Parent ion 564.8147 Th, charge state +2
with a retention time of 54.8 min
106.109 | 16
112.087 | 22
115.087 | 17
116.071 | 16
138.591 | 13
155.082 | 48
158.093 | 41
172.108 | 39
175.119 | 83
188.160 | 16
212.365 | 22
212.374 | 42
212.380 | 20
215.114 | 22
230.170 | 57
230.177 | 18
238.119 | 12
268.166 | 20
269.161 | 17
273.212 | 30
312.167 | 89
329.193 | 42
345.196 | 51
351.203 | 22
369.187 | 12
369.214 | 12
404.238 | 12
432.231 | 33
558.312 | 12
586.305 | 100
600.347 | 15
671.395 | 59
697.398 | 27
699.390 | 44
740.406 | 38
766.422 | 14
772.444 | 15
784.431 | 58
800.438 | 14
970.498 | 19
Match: (+229.16)-DSPGLTPGR
Probability: 99%
Could also be: none
PTMs: a TMT 6/10/11-plex tag on the N-terminus; Elemental formula: C45[13C]4H82N13[15N]O16; Bond coverage: 7 of 8; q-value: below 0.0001; Order taken from the database: P7-G8
Peak annotations:
* 112.087 = Imm-R-NH3
* 155.082 = int(PG)
* 158.093 = y1-NH3
* 175.119 = y1
* 215.114 = y2-NH3
* 230.170 = intact tag
* 268.166 = int(PGL)
* 312.167 = y3-NH3
* 329.193 = y3
* 345.196 = b1
* 369.214 = int(PGLT)
* 404.238 = a2
* 432.231 = b2
* 558.312 = a4
* 586.305 = b4
* 600.347 = y6
* 671.395 = a5
* 697.398 = y7
* 699.390 = b5
* 766.422 = y8-H2O
* 772.444 = a6
* 784.431 = y8
* 800.438 = b6

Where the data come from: The analysed material came from Drosophila melanogaster. Recorded for this sample: material: whole embryos; time: 3-5 h after egg laying (post-MZT); extract: iPOND streptavidin pull-down of EdU-labelled nascent chromatin; multiplexed conditions: EdU pulse and thymidine chase replicates. Enzyme used for proteolysis: trypsin. Method used for fragmentation: HCD.